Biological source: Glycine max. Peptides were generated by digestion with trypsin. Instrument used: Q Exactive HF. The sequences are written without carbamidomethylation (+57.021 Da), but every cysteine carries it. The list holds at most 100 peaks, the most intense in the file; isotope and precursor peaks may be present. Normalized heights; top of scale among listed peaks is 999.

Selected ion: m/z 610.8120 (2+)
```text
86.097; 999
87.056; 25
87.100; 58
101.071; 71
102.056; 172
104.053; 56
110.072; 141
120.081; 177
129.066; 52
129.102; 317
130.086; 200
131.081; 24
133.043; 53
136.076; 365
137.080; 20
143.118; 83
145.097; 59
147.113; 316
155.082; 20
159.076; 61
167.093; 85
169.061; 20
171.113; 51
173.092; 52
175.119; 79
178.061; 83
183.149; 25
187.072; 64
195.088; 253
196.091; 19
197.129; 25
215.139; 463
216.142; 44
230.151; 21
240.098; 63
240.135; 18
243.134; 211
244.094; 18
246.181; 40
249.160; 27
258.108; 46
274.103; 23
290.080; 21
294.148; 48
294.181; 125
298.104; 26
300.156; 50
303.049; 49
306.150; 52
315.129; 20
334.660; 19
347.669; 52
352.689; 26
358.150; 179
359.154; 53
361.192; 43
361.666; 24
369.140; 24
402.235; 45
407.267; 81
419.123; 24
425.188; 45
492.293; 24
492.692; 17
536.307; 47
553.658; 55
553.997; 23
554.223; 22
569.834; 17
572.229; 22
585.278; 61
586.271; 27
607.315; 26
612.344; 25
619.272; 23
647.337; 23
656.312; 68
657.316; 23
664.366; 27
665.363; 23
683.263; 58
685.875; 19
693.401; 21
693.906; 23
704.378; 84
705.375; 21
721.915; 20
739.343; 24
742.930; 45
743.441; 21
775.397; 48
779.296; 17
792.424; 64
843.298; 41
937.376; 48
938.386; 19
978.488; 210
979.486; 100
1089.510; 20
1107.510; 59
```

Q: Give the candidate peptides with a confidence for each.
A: {"LEGEQQELFK": "confident"}

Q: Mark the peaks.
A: y1 at 147.113; y2 at 294.181; y3 at 407.267; y4 at 536.307; y5 at 664.366; y6 at 792.424; y8 at 978.488; b2 at 243.134; b3 at 300.156; y1-H2O at 129.102; y1-NH3 at 130.086; y5-NH3 at 647.337; y6-NH3 at 775.397; a2 at 215.139; internal-EG-CO at 159.076; internal-EG-H2O at 169.061; internal-EG at 187.072; internal-EQ-H2O at 240.098; internal-EQ at 258.108; internal-GEQ at 315.129; immonium L/I at 86.097; immonium Q at 101.071; immonium E at 102.056; immonium F at 120.081; immonium L/I isotope at 87.100; a2 isotope at 216.142; y5 isotope at 665.363; y8 isotope at 979.486
Likely also present: GHYLNATAGTCEEMM[+15.9949]K, charge 3, m/z 610.26; its peaks: b2 at 195.088; y2 at 294.148; b3 at 358.150; y3 at 425.188; b5 at 585.278; b6 at 656.312